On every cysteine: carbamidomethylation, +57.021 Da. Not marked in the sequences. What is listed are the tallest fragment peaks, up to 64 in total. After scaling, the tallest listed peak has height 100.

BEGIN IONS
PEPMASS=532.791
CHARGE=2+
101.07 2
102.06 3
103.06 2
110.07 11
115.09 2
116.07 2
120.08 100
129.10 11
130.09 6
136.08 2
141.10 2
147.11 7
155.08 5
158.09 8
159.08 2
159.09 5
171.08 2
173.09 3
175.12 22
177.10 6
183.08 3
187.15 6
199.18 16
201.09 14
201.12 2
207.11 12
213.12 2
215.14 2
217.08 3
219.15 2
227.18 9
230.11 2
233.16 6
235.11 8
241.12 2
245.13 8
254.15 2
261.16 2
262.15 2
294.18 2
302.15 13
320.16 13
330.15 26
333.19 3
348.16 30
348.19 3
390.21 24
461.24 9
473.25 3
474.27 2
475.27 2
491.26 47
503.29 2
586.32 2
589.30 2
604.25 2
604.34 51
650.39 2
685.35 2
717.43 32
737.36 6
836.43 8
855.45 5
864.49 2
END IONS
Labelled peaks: 120.08: imm(F); 604.34: y6; 491.26: y5; 717.43: y7; 348.16: b3; 330.15: b3-H2O; 390.21: y4; 175.12: y1; 199.18: LI-CO internal; 201.09: b2; 320.16: a3; 207.11: SF-CO internal; 227.18: LI internal; 461.24: b4; 158.09: y1-NH3; 235.11: SF internal; 245.13: y2-NH3; 187.15: IT-CO internal; 233.16: FL-CO internal; 183.08: b2-H2O; 348.19: SFL internal; 333.19: y3; 173.09: a2; 473.25: y5-H2O; 215.14: IT internal; 159.08: TG internal; 230.11: TGA internal; 262.15: y2; 261.16: FL internal
Possible sequences:
1. [Acetyl]-ASFLITGASR	0.99
Mods: acetylation on the N-terminus
Backbone bonds with an ion: 8 of 9
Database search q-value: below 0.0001
Organism: Neurospora crassa
Order taken from the database: A1-S2

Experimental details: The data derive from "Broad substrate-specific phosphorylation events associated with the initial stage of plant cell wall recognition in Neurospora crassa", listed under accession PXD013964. The sample is from Neurospora crassa. Sample details: strain: FGSC 2489; genotype: wild type; medium: Vogel's salts, pre-grown on 2% sucrose; treatment: cellobiose; dose: 0.5%; time: 2 minute. Digestion was done with trypsin. Which instrument? Q Exactive.